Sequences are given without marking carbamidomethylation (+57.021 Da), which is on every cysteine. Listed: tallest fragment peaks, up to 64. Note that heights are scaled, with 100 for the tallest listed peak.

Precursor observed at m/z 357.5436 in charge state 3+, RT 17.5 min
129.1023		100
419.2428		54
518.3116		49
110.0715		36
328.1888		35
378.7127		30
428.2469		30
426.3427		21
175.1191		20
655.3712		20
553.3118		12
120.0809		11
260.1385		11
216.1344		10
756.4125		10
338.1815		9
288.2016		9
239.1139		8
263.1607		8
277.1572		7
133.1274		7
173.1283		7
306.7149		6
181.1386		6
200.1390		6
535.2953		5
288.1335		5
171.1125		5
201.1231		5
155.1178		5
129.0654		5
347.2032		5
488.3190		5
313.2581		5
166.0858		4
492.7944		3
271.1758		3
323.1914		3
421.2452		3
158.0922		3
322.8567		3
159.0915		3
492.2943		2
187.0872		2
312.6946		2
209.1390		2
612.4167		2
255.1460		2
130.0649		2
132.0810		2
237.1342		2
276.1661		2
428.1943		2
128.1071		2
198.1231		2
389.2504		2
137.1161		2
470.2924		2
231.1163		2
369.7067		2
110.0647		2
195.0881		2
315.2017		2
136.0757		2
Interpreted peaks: y1 (175.1191); y2 (288.2016); y3 (419.2428); y4 (518.3116); y5 (655.3712); y5^2 (328.1888); y6 (756.4125); y6^2 (378.7127); y7^2 (428.2469); y8^2 (492.2943); b2 (216.1344); b3 (315.2017); b5 (553.3118); b5^2 (277.1572); y1-NH3 (158.0922); y2-NH3 (271.1758); y6-H2O^2 (369.7067); b2-H2O (198.1231); b5-H2O (535.2953); internal-VT-CO (173.1283); internal-VT (201.1231); internal-HV-CO (209.1390); internal-VM (231.1163); internal-HV (237.1342); internal-TH (239.1139); internal-VTH (338.1815); immonium H (110.0715); y8^2 isotope (492.7944)
Proposed peptide: SKVTHVMIR (0.99)
Molecular formula: C46H83N15O12S | Calculated monoisotopic mass: 1069.6066 Da | Backbone bonds with an ion: 8 of 8 | Precursor neutral mass: 1069.609 Da | Residues the ladder does not order: none

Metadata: The biological source of the sample is Homo sapiens. Sample conditions: extract: whole proteome; method: triplex SILAC (light/medium/heavy), basic reversed-phase fractionation, Q Exactive; silac mix: light DMSO, medium lenalidomide 1 uM, heavy lenalidomide 10 uM; fraction: 01. Protease for the digest: trypsin. MS/MS fragmentation: HCD.